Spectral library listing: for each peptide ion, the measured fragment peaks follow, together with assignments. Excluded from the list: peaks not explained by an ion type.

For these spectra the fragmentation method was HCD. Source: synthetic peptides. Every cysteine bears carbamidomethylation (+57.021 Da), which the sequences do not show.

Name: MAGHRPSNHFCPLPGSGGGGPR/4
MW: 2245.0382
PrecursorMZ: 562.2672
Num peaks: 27
110.071 3 Imm-H
120.081 5 Imm-F
155.082 5 int PG
294.147 3 y7++
362.180 9 y9-H2O++
371.185 39 y9++
386.216 6 y4
432.522 43 b11+++
443.235 8 y5
464.870 9 b12+++
494.735 5 b9++
500.256 14 y6
502.569 5 b13+++
553.274 13 b5
568.266 9 b10++
587.290 10 y7
626.299 3 y8-H2O
639.770 4 b11-NH3++
644.311 19 y8
648.280 77 b11++
696.800 8 b12++
720.324 4 b7-NH3
723.351 16 y9-H2O
741.363 100 y9
753.348 51 b13++
830.390 6 b15++
865.402 3 b16-NH3++
Confidence: secure, 99%